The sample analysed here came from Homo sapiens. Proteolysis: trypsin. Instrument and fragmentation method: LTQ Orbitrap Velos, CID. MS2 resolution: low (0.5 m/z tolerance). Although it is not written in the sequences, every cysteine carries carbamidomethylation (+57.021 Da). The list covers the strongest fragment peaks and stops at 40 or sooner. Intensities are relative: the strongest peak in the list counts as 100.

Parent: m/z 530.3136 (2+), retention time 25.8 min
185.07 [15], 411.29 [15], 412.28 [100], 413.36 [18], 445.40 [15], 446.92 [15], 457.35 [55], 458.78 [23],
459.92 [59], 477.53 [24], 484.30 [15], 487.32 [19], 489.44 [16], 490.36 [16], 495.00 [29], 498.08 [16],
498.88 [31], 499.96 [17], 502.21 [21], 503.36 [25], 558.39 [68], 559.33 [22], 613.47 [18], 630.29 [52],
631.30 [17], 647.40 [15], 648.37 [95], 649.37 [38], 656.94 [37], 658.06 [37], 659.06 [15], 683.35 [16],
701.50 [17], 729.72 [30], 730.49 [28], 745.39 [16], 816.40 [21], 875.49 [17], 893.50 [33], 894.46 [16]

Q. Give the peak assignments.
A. 185.07 (y1+ +R[+10.0083]), 412.28 (y3+ +VQ), 683.35 (y6+ +GVD), 893.50 (y8+ +PL), 648.37 (b6+), 875.49 (b8+ +VQ), 630.29 (b6-H2O+), 413.36 (y3+ isotope), 649.37 (b6+ isotope), 894.46 (y8+ isotope)

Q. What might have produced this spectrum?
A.
  R[+10.0083]PLGVDVQR[+10.0083] (0.95)

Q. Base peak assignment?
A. Identity of m/z 412.28: y3+ - the last 3 residues (VQR), charge 1+.

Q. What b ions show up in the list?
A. b6 and b8.

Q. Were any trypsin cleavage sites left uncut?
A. Missed sites: 0.